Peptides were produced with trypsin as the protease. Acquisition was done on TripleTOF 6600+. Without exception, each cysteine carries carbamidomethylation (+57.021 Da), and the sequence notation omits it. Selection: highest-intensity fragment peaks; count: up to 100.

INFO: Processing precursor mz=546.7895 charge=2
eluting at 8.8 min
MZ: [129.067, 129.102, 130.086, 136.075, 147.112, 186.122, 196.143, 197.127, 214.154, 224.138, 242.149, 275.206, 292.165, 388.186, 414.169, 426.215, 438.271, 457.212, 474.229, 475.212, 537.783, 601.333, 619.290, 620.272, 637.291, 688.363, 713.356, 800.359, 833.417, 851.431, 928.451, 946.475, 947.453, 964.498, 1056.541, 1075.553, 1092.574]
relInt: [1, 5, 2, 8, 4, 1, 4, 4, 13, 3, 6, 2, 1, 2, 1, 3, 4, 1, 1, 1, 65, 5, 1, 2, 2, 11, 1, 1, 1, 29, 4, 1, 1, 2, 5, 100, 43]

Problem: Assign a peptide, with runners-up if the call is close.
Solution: QIYSYYKK, 99%

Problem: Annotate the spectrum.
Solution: 129.102: y1-H2O | 130.086: y1-NH3 | 136.075: immonium Y | 147.112: y1 | 214.154: a2 | 224.138: b2-H2O | 242.149: b2 | 275.206: y2 | 292.165: internal YK | 388.186: b3-NH3 | 426.215: y6++ | 438.271: y3 | 474.229: b4-H2O | 475.212: b4-NH3 | 537.783: precursor-H2O++ | 601.333: y4 | 637.291: b5-H2O | 688.363: y5 | 800.359: b6-H2O | 833.417: y6-H2O | 851.431: y6 | 928.451: b7-H2O | 946.475: b7 | 964.498: y7 | 1092.574: precursor

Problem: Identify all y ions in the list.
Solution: y1, y2, y3, y4, y5, y6 and y7.

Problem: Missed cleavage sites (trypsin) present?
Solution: Number missed: 1, directly after K7.

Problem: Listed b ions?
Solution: b2 and b7.

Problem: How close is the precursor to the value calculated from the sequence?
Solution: Theoretical m/z = 546.7898, thus error = -0.6 ppm.